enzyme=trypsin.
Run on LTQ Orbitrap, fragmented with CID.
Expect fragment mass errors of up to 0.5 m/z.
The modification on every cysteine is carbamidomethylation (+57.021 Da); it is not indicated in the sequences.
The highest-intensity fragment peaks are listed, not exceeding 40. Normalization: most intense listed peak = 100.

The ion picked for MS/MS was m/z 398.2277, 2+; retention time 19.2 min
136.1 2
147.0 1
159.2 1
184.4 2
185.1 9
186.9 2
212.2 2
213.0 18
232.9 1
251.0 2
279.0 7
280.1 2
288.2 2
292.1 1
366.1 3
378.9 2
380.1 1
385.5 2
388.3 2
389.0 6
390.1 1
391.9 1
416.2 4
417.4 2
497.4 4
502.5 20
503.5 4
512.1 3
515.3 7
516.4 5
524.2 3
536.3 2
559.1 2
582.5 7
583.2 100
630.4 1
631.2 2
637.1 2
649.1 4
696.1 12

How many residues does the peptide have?
Residues: 7.

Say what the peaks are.
y(4) = 512.1, y(5) = 583.2, y(6) = 696.1, b(2) = 213.0, b(6) = 649.1, b(6)-18 = 631.2, a(2) = 185.1, p-18(2+) = 389.0

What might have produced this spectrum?
VLAM(ox)AFK (secure)

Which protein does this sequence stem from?
P-type Ca(2+) transporter (C8U37_10563, A0A2T5IMW7), residues 486 to 492.

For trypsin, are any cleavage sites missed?
Missed cleavages: none.